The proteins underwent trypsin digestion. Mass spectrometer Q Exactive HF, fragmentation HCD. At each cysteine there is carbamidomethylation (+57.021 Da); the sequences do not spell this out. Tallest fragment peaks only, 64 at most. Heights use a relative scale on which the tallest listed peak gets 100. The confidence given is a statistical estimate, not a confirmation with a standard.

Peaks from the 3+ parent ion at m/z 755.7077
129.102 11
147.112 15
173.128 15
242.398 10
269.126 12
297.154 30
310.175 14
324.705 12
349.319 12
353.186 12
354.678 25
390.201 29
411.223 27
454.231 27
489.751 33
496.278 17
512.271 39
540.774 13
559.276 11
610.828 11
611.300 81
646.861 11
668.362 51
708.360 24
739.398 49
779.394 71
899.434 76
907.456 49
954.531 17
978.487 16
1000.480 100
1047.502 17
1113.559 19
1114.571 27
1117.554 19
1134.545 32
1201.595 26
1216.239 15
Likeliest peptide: VPEGLDPAQASSITCAGVTTYK [55%] / PVEGLDPAQASSITCAGVTTYK [45%]
Neutral mass: 2264.101 Da
Ion assignments (top candidate):
- y(1) +K, 147.112
- y(2) +Y, 310.175
- y(3) +T, 411.223
- y(4) +T, 512.271
- y(6) +GV, 668.362
- y(7) +A, 739.398
- y(8) +C, 899.434
- y(9) +T, 1000.480
- y(10) +I, 1113.559
- b(5), 496.278
- b(6) +D, 611.300
- b(7) +P, 708.360
- b(8) +A, 779.394
- b(9) +Q, 907.456
- b(10) +A, 978.487
- y(1)-H2O, 129.102
- b(11)-H2O, 1047.502
- b(12)-H2O, 1134.545
- int(PAQ), 297.154